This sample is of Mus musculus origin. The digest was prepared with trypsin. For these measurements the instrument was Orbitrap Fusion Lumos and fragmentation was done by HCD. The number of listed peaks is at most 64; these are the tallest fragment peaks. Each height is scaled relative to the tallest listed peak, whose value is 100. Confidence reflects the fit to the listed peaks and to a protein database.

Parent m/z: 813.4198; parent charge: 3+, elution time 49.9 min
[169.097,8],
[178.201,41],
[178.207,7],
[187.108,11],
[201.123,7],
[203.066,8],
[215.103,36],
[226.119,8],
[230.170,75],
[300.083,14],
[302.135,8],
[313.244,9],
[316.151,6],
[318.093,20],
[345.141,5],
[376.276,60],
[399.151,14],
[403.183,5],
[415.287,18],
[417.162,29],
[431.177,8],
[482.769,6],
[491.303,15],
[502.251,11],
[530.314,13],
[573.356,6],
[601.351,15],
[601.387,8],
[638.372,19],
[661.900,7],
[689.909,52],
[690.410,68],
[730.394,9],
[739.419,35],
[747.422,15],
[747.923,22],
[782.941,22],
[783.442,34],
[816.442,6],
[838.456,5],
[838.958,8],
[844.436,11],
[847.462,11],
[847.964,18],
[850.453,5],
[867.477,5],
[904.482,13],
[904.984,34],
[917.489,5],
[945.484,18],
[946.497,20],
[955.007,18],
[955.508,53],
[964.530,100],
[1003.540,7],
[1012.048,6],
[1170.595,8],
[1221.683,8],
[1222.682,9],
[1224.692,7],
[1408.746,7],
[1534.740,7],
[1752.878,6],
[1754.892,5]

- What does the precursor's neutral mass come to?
  Result 2437.238 Da; calc: (m/z − 1.00728) × 3.

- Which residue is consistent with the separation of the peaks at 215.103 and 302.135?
  Peak-to-peak difference 87.032; matches serine (S), residue mass 87.032.

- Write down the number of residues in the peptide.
  The peptide has 18 residues.

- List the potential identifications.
  VDSDITNEADGK[TMT6plex]PQTFDK[TMT6plex]
Est. probability: 99%

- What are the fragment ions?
  187.108: a2 | 203.066: int(DS) | 215.103: b2 | 226.119: int(PQ) | 230.170: whole tag | 300.083: int(DSD-H2O) | 302.135: b3 | 316.151: int(SDI) | 318.093: int(DSD) | 345.141: int(TNE) | 376.276: y1 | 399.151: b4-H2O | 415.287: int(GK[TMT6plex]) | 417.162: b4 | 431.177: int(DSDI) | 482.769: y6++ | 491.303: y2 | 530.314: int(DGK[TMT6plex]) | 601.351: int(ADGK[TMT6plex]) | 638.372: y3 | 689.909: y8++ | 690.410: y8++ iso1 | 739.419: y4 | 747.422: y9++ | 747.923: y9++ iso1 | 782.941: y10++ | 783.442: y10++ iso1 | 838.456: y11-H2O++ | 838.958: y11-H2O++ iso1 | 847.462: y11++ | 847.964: y11++ iso1 | 850.453: y5-NH3 | 867.477: y5 | 904.482: y12++ | 946.497: y13-NH3++ | 955.007: y13++ | 964.530: y6